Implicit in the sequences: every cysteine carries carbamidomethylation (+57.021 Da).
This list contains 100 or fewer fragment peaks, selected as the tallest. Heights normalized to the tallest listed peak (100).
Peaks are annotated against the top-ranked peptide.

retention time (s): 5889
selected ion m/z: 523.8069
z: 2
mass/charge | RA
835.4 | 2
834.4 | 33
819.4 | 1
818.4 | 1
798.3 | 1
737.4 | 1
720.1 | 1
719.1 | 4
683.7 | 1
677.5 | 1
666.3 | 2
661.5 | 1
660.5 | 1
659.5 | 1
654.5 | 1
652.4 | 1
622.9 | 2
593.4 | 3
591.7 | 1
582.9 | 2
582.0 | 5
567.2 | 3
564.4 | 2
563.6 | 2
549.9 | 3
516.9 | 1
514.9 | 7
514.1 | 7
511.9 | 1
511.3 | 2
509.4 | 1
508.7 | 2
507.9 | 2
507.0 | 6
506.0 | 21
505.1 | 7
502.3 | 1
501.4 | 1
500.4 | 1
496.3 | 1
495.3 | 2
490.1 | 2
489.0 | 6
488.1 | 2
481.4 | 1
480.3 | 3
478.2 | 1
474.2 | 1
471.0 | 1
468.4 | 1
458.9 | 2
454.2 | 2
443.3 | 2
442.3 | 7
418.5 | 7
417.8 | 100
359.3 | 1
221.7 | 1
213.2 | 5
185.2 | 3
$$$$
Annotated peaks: 185.2 [a2]; 213.2 [b2]; 417.8 [y7(2+)]; 454.2 [y3]; 480.3 [b5]; 481.4 [b5 M+1]; 514.9 [precursor-H2O(2+)]; 567.2 [y4]; 593.4 [b6]; 834.4 [y7]; 835.4 [y7 M+1]
Top candidate: VLPAVLCFK
Posterior probability: 99%
Calculated monoisotopic mass: 1045.5994 Da
Precursor error: -0.2 ppm
Intensity explained: 56%
Bond coverage: 3 of 8
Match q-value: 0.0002
Measured neutral mass: 1045.599 Da
Residues whose order the peaks leave open: V1-L2, P3-V5, C7-K9

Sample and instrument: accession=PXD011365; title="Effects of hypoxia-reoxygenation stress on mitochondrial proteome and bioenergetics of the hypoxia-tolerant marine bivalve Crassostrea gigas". Material from Magallana gigas was analysed. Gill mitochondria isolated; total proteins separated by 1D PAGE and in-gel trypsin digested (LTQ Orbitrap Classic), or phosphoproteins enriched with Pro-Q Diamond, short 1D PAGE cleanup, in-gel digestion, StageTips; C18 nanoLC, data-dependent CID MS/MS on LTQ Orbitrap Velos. Experimental condition: material: gill mitochondria; extract: phosphoprotein-enriched mitochondrial proteins. The proteins had been digested by trypsin. Fragmented by CID. Fragment m/z values are accurate only to about 0.5.